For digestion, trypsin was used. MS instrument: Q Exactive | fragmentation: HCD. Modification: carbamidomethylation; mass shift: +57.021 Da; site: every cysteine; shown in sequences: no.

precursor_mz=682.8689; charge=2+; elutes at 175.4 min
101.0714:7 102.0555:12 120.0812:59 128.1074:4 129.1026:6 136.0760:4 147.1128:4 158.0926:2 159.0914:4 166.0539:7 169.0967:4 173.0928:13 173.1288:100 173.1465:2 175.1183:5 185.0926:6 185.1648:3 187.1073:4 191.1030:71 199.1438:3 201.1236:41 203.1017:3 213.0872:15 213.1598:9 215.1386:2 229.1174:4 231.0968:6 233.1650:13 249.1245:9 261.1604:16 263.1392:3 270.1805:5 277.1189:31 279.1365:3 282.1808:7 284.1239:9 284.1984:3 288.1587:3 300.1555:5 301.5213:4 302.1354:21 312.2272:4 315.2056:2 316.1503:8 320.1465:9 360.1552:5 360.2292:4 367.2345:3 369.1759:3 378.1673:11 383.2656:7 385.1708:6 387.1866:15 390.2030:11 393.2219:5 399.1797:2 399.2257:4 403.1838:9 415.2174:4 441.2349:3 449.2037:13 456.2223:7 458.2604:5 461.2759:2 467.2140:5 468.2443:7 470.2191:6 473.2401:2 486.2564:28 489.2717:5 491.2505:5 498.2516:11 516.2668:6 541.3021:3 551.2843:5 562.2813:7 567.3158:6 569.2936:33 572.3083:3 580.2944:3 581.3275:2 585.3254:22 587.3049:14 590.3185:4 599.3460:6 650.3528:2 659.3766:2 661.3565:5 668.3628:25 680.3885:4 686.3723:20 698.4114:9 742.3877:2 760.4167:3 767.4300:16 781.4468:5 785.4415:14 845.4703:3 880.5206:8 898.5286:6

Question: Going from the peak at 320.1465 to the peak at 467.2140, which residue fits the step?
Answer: The residue matching the gap of 147.0675 is phenylalanine (F), residue mass 147.0684.

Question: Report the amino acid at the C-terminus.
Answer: Alanine, A.

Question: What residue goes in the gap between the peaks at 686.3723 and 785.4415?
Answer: The spacing comes out at 99.0692. That corresponds to valine (V), residue mass 99.0684.

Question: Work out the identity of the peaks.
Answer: immonium E = 102.0555; immonium F = 120.0812; int. VS-H2O = 169.0967; y2-H2O = 173.0928; a2 = 173.1288; int. VL-CO = 185.1648; int. VS = 187.1073; y2 = 191.1030; int. VV = 199.1438; b2 = 201.1236; int. ET-CO = 203.1017; int. ET-H2O = 213.0872; int. VL = 213.1598; int. DL = 229.1174; int. ET = 231.0968; int. LF-CO = 233.1650; int. FE-CO = 249.1245; int. LF = 261.1604; int. AVV = 270.1805; int. FE = 277.1189; int. LAV = 284.1984; b3 = 288.1587; int. DLA = 300.1555; y3-H2O = 302.1354; int. VVL = 312.2272; int. SDL = 316.1503; y3 = 320.1465; int. FET-H2O = 360.1552; int. VLF = 360.2292; int. FET = 378.1673; int. LAVV = 383.2656; b4-H2O = 385.1708; int. SDLA = 387.1866; int. LFE = 390.2030; int. DLAV = 399.2257; b4 = 403.1838; int. VSDL = 415.2174; y4-H2O = 449.2037; y4 = 467.2140; int. VLFE = 489.2717; int. LFET = 491.2505; b5-H2O = 498.2516; b5 = 516.2668; b6-H2O = 569.2936; y5 = 580.2944; b6 = 587.3049; y6-H2O = 661.3565; b7-H2O = 668.3628; b7 = 686.3723; b8-H2O = 767.4300; b8 = 785.4415; b9-H2O = 880.5206; b9 = 898.5286

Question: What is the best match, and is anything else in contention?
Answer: TVSDLAVVLFETA (confidence 99%)

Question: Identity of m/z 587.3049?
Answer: What appears at m/z 587.3049 is b6, namely the first 6 residues (TVSDLA), charge 1+.

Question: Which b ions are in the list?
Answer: b2, b3, b4, b5, b6, b7, b8 and b9.

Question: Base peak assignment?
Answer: For m/z 173.1288, the assignment is a2: the first 2 residues (TV), charge 1+, minus CO.